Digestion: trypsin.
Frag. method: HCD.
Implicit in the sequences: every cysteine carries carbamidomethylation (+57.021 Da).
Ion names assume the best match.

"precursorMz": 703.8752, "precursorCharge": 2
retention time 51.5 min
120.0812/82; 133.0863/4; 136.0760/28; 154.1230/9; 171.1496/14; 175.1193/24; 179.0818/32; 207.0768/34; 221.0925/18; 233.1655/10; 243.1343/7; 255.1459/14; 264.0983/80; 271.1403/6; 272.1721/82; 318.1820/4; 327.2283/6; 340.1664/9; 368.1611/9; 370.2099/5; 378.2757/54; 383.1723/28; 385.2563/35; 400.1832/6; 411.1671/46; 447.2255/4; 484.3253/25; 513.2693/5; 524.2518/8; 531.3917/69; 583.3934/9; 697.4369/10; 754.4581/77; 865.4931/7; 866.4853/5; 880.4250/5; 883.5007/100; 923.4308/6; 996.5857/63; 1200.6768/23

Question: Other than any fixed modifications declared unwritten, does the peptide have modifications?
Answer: Yes, the peptide bears carbamylation on the N-terminus.

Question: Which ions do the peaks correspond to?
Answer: 175.1193: y1, 272.1721: y2, 385.2563: y3, 484.3253: y4, 583.3934: y5, 697.4369: y6, 754.4581: y7, 883.5007: y8, 996.5857: y9, 1200.6768: y11, 207.0768: b1, 264.0983: b2, 411.1671: b3, 524.2518: b4, 923.4308: b8, 255.1459: y2-17, 865.4931: y8-18, 179.0818: a1, 383.1723: a3, 243.1343: int(IE), 271.1403: int(GNV), 318.1820: int(GFI), 370.2099: int(GNVV), 400.1832: int(EGNV), 447.2255: int(GFIE), 120.0812: imm F, 136.0760: imm Y

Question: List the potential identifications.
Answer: [Carbamyl]-YGFIEGNVVIPR
Match probability: 90%